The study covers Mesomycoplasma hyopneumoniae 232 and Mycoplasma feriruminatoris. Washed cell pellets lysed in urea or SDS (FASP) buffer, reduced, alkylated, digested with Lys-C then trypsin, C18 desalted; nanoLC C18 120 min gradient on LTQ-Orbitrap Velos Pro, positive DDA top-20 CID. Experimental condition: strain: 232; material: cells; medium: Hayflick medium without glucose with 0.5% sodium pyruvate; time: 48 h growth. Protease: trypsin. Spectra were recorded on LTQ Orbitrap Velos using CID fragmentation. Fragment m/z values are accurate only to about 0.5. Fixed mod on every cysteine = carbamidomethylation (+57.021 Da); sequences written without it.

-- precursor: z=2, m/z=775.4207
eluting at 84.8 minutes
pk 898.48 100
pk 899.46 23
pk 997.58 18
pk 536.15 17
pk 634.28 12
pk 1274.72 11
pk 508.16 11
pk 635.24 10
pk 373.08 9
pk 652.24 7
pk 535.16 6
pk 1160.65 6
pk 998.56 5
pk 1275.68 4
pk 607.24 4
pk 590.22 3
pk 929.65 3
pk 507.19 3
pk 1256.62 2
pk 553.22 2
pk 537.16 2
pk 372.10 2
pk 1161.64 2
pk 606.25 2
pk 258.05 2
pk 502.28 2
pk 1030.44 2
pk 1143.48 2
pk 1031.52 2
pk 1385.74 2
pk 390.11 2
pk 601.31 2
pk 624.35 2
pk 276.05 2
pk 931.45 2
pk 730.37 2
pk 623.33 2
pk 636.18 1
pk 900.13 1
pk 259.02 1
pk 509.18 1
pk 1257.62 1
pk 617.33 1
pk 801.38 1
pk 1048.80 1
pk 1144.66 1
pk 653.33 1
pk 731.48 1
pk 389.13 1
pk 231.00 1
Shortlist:
1. QFNYVPAEVLIEK, probability 0.99
Modified residues: none; Precursor error: +5.2 ppm; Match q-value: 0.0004; From protein: Thioredoxin domain-containing protein (mhp009, Q602E1)
Assigned peaks: 502.28: y4+ | 898.48: y8+ | 997.58: y9+ | 1160.65: y10+ | 553.22: b4+ | 652.24: b5+ | 372.10: b3-H2O+ | 373.08: b3-NH3+ | 535.16: b4-H2O+ | 536.15: b4-NH3+ | 634.28: b5-H2O+ | 931.45: b8-H2O+ | 1385.74: b12-H2O+ | 1274.72: y11+ or b11+ | 537.16: b4-NH3+ isotope | 653.33: b5+ isotope | 899.46: y8+ isotope | 998.56: y9+ isotope